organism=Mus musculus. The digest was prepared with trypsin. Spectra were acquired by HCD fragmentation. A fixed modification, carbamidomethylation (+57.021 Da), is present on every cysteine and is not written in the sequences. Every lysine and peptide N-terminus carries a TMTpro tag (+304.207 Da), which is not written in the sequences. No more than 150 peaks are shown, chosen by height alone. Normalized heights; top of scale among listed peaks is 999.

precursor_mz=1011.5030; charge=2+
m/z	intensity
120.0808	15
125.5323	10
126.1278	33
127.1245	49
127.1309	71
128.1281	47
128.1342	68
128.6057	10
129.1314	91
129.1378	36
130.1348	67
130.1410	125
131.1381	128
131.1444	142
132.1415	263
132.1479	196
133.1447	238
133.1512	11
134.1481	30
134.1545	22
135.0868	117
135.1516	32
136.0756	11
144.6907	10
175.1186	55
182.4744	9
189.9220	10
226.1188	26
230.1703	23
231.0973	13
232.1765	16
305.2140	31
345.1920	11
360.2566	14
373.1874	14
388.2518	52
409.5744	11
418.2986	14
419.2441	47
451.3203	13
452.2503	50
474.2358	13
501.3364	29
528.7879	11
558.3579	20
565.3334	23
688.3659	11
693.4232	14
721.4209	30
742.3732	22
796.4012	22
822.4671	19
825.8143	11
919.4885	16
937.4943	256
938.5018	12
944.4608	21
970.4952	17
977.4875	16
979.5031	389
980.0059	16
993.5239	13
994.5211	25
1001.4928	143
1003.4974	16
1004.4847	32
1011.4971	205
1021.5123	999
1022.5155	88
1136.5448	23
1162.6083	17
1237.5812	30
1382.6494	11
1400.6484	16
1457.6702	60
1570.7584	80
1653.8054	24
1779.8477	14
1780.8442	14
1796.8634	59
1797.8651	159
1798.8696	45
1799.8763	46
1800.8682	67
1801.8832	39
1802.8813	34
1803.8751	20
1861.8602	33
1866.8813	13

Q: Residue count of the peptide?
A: It has 14 residues.

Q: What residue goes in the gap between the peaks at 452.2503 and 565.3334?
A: The distance between the peaks is 113.0831, which fits the residue mass of leucine or isoleucine (L/I), 113.0841.

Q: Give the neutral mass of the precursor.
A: Neutral mass = 2 × (m/z − 1.00728) = 2020.991 Da.

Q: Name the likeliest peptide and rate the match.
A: M(ox)LGYTDPQFTELMR (confidence 0.99)

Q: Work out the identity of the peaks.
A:
175.1186 y1
419.2441 y3
796.4012 y6
1021.5123 y8
1136.5448 y9
1237.5812 y10
1400.6484 y11
1457.6702 y12
1570.7584 y13
452.2503 b1
565.3334 b2
1001.4928 b6
1003.4974 y8-H2O
1004.4847 y8-NH3
1382.6494 y11-H2O
501.3364 b2-CH4SO
558.3579 b3-CH4SO
721.4209 b4-CH4SO
822.4671 b5-CH4SO
937.4943 b6-CH4SO
1162.6083 b8-CH4SO
979.5031 precursor-CH4SO^2
1011.4971 precursor^2
226.1188 int(PQ)
231.0973 int(TE)
373.1874 int(PQF)
474.2358 int(PQFT)
120.0808 F immonium
136.0756 Y immonium
305.2140 cleaved tag
126.1278 reporter ion
127.1245 reporter ion
127.1309 reporter ion
128.1281 reporter ion
128.1342 reporter ion
129.1314 reporter ion
129.1378 reporter ion
130.1348 reporter ion
130.1410 reporter ion
131.1381 reporter ion
131.1444 reporter ion
132.1415 reporter ion
132.1479 reporter ion
133.1447 reporter ion
133.1512 reporter ion
134.1481 reporter ion
134.1545 reporter ion
135.1516 reporter ion
938.5018 b6-CH4SO isotope
980.0059 precursor-CH4SO^2 isotope
1022.5155 y8 isotope

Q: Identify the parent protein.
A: Citrate synthase, mitochondrial (Cs, Q9CZU6), residues 243 to 256; it is shared, with other genes numbering 1.

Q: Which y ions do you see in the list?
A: y1, y3, y6, y8, y9, y10, y11, y12 and y13.